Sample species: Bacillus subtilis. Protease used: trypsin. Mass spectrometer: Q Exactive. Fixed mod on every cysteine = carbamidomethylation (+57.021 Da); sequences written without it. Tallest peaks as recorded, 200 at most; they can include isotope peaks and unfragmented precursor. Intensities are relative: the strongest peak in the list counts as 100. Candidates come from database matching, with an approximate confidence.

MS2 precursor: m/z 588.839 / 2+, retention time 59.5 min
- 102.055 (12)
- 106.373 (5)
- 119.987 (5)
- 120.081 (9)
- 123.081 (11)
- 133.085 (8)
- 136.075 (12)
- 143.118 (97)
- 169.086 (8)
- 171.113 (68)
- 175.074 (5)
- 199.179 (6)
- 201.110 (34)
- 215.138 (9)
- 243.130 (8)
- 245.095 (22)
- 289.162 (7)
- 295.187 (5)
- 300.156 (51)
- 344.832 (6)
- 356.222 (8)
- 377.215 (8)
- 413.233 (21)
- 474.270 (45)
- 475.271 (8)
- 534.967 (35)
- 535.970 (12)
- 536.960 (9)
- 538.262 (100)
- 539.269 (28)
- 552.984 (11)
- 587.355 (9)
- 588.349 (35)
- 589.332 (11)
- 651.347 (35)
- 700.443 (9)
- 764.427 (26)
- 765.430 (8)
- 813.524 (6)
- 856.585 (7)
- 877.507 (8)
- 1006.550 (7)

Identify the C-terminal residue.
K = lysine.

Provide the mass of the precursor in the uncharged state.
Neutral mass: 1175.663 Da; formula: (m/z − 1.00728) × 2.

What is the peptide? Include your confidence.
  GIELLLPM[Oxidation]FK: 0.98

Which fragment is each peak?
538.262 y4+; 651.347 y5+; 764.427 y6+; 877.507 y7+; 1006.550 y8+; 171.113 b2+; 300.156 b3+; 413.233 b4+; 377.215 y3-CH4SO+; 143.118 a2+; 215.138 int(IE-CO); 243.130 int(IE); 102.055 imm E; 120.081 imm F; 539.269 y4+ 13C; 765.430 y6+ 13C